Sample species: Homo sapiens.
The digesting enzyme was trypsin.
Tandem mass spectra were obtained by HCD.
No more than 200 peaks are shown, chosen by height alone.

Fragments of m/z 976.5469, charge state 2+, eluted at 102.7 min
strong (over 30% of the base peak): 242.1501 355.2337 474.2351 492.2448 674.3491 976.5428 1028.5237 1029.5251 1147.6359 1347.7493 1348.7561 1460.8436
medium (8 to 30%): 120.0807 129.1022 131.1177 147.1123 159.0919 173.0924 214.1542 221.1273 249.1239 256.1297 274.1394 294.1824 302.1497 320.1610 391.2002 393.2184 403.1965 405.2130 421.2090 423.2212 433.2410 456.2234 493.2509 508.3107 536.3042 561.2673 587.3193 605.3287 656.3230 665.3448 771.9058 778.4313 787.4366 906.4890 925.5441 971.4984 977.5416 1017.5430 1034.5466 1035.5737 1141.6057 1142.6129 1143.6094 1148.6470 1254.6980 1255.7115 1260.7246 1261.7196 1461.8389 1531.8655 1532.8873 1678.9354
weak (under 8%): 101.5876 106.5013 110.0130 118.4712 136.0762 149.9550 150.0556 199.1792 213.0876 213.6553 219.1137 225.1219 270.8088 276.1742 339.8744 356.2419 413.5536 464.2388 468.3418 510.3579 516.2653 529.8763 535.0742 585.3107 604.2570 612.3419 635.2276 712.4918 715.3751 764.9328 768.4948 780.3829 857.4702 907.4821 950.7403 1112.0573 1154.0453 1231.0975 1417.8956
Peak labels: 120.08 immonium F, 129.10 y1-H2O, 147.11 y1, 173.09 b2, 214.15 LQ-CO internal, 219.11 FA internal, 221.13 TF-CO internal, 242.15 LQ internal, 249.12 TF internal, 256.13 b3-H2O, 274.14 b3, 294.18 y2, 302.15 ATF-H2O internal, 320.16 ATF internal, 355.23 ILQ internal, 391.20 ATFA internal, 403.20 b4-H2O, 405.21 y3-H2O, 421.21 b4, 423.22 y3, 433.24 TFAI internal, 474.24 b5-H2O, 492.24 b5, 493.25 b5 isotope, 536.30 y4, 587.32 b6-H2O, 605.33 b6, 665.34 y5, 674.35 b7-H2O, 778.43 y6, 787.44 b8-H2O, 906.49 y7, 976.54 precursor^2, 1034.55 y8, 1147.64 y9, 1148.65 y9 isotope, 1260.72 y10, 1261.72 y10 isotope, 1347.75 y11, 1348.76 y11 isotope, 1460.84 y12, 1461.84 y12 isotope, 1531.87 y13, 1678.94 y14
First choice: TATFAISILQQLEIEFK
Assignment confidence: almost certain, 99%
Modifications: none | Mass error: +6.5 ppm | Source protein: Eukaryotic initiation factor 4A-II (EIF4A2, Q14240) | Species: Homo sapiens | Observed mass: 1951.079 Da